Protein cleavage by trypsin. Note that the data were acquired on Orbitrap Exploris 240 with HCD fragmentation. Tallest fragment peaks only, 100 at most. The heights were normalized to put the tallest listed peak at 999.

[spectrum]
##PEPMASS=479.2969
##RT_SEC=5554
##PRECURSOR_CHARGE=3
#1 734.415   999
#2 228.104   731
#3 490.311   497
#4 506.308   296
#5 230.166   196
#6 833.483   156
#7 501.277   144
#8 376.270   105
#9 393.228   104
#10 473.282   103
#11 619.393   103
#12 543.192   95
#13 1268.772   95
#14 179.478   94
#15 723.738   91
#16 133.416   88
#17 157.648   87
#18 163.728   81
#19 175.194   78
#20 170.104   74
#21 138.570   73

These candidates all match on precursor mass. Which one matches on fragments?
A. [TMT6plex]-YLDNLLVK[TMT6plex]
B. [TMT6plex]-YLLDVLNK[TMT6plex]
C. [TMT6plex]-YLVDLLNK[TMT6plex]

B

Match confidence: very strong
Annotation: 734.415 [b4] | 490.311 [y2] | 506.308 [b2] | 230.166 [intact tag] | 833.483 [b5] | 376.270 [y1] | 393.228 [b1] | 619.393 [b3]